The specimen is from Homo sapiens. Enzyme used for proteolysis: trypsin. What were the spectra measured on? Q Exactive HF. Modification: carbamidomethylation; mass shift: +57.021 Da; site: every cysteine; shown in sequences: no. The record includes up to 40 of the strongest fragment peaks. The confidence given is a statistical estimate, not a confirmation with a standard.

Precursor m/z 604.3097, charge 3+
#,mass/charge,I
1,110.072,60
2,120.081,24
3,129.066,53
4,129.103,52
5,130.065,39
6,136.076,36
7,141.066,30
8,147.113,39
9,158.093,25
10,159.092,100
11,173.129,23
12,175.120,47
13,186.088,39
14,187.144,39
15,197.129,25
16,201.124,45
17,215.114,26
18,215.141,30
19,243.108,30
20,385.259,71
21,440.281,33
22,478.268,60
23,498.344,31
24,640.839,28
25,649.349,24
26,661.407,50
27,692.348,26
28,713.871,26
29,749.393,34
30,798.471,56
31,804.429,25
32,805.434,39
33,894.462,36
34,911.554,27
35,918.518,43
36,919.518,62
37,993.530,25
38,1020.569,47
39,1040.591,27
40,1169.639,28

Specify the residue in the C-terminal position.
R, arginine.

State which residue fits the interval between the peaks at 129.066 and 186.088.
The gap amounts to 57.022; the matching residue is glycine (G) at residue mass 57.021.

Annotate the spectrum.
mz,ion
385.26,y3
110.07,immonium H
798.47,y6
129.07,b2
661.41,y5
175.12,y1
186.09,b3
136.08,immonium Y
749.39,y12^2
498.34,y4
243.11,b4
1169.64,y9
640.84,y10-17^2
911.55,y7
1040.59,y8
215.11,a4
713.87,y11^2
158.09,a3
649.35,y10^2

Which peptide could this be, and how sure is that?
AGGGAAEQEELHYIPIR, 99%

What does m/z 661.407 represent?
m/z: 661.407 | Ion: y5 | Description: the last 5 residues (YIPIR), charge 1+